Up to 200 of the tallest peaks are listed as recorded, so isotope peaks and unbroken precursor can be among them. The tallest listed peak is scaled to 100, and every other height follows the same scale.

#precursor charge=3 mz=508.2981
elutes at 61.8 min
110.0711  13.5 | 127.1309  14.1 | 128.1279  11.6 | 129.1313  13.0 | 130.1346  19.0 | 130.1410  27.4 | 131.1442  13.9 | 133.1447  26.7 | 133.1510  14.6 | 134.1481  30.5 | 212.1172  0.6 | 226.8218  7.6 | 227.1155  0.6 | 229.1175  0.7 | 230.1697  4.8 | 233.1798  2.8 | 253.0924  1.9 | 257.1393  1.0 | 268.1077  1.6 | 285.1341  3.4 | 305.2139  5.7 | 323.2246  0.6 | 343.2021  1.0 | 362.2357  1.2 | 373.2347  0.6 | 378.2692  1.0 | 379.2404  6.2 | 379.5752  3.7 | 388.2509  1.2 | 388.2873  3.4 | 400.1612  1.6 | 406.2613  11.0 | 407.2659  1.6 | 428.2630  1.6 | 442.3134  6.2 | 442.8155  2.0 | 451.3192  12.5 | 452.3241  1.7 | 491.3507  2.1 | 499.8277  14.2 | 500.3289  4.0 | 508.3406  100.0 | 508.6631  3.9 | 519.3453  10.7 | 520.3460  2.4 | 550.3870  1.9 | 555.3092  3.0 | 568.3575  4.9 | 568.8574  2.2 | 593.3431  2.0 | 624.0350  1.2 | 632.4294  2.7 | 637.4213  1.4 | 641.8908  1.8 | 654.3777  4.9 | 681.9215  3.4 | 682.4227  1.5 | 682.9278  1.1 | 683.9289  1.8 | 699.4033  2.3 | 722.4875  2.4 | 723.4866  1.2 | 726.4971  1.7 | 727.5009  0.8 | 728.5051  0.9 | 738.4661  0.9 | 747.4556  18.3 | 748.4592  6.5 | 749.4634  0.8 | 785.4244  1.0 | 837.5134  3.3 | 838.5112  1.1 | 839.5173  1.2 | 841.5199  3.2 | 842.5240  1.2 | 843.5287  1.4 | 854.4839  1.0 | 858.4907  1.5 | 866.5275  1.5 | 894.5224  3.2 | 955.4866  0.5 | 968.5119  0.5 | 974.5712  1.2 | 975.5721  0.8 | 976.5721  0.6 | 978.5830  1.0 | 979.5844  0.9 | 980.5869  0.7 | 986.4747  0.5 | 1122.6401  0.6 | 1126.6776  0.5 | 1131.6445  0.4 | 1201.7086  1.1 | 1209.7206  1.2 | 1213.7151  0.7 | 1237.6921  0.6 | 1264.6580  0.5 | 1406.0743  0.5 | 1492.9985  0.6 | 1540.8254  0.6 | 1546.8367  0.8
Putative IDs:
1) [+304.2071]-YSVMTSVK[+304.2071] - 0.90
Formula: C56[13C]14H117N11[15N]4O19S
Calculated mass: 1521.8722 Da
Mass error: +0.2 ppm
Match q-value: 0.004
Measured neutral mass: 1521.872 Da
Stretches of unproven order: Y1-S2
Annotation: 451.3192 (y1), 550.3870 (y2), 637.4213 (y3), 738.4661 (y4), 555.3092 (b2), 654.3777 (b3), 785.4244 (b4), 955.4866 (b6-18), 305.2139 (intact tag), 127.1309 (tag reporter), 128.1279 (tag reporter), 129.1313 (tag reporter), 130.1346 (tag reporter), 130.1410 (tag reporter), 131.1442 (tag reporter), 133.1447 (tag reporter), 133.1510 (tag reporter), 134.1481 (tag reporter), 452.3241 (y1+i)

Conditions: The enzyme used for digestion was trypsin. These spectra were measured on Orbitrap Fusion Lumos.